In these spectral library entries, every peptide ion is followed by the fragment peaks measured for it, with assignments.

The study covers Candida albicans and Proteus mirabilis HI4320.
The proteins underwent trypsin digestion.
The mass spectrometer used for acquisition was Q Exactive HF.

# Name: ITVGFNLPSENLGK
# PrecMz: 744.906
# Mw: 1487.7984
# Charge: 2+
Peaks
120.081 : 632 [Imm-F]
129.102 : 186 [y1-H2O]
130.086 : 71 [y1-NH3]
142.123 : 303
147.113 : 115 [y1]
157.097 : 101 [internal-VG]
173.129 : 473 [internal-TV-CO]
177.102 : 210 [internal-GF-CO]
183.113 : 106 [internal-TV-H2O]
185.092 : 96 [internal-PS]
187.144 : 562 [a2]
197.128 : 999 [b2-H2O]
200.140 : 179 [internal-NL-CO]
201.123 : 213 [internal-TV]
204.134 : 385 [y2]
205.097 : 158 [internal-GF]
215.139 : 564 [b2]
228.134 : 165 [internal-NL]
244.094 : 72 [internal-EN]
258.145 : 221 [internal-TVG]
262.118 : 225 [internal-FN]
296.124 : 120 [internal-PSE-H2O]
296.196 : 206 [b3-H2O]
304.167 : 62 [internal-VGF]
314.134 : 143 [internal-PSE]
317.219 : 167 [y3]
319.140 : 402 [internal-GFN]
371.230 : 77 [b4]
373.187 : 104
377.218 : 95
387.201 : 108
400.184 : 64
404.229 : 115
405.214 : 68 [internal-TVGF]
414.233 : 122 [y4-NH3]
418.208 : 101 [internal-VGFN]
428.178 : 537 [internal-PSEN]
431.261 : 377 [y4]
432.218 : 142
486.271 : 150
496.240 : 65
500.286 : 63 [b5-H2O]
513.267 : 344
523.252 : 75
524.232 : 129
531.294 : 120
541.262 : 511 [internal-PSENL]
542.280 : 76
560.302 : 138 [y5]
581.257 : 85
597.300 : 90
598.287 : 96 [internal-PSENLG]
614.330 : 110 [b6-H2O]
616.293 : 80
647.338 : 177 [y6]
654.344 : 78
726.377 : 177 [y7-H2O]
727.365 : 240 [y7-NH3]
857.474 : 317 [y8]
954.482 : 66 [y9-NH3]
971.515 : 256 [y9]
1118.575 : 72 [y10]
1175.601 : 262 [y11]
1274.672 : 65 [y12]
$$$$
Est. probability: 99%

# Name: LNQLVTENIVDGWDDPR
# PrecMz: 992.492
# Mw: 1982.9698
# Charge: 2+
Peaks
132.077 : 12
158.092 : 15 [y1-NH3]
175.119 : 101 [y1]
183.113 : 17
197.129 : 15
200.139 : 14 [a2]
211.107 : 15 [b2-NH3]
213.160 : 13 [internal-LV]
214.155 : 26 [internal-QL-CO]
226.082 : 20
228.134 : 79 [b2]
242.149 : 24 [internal-QL]
243.109 : 76 [internal-NQ]
245.161 : 23
254.161 : 19 [y2-H2O]
255.144 : 44 [y2-NH3]
272.171 : 999 [y2]
311.171 : 15
328.198 : 16 [a3]
338.182 : 13 [b3-H2O]
339.166 : 54 [b3-NH3]
341.218 : 18 [internal-QLV]
356.192 : 213 [b3]
387.198 : 15 [y3]
407.228 : 31
424.256 : 33
441.283 : 16 [a4]
452.251 : 18 [b4-NH3]
455.261 : 21 [internal-NQLV]
458.225 : 11 [internal-TENI]
469.277 : 43 [b4]
523.325 : 11
745.325 : 100 [y6]
860.353 : 24 [y7]
959.422 : 31 [y8]
1072.504 : 11 [y9]
1186.546 : 21 [y10]
1315.595 : 11 [y11]
1416.640 : 40 [y12]
1515.711 : 21 [y13]
$$$$
Est. probability: 99%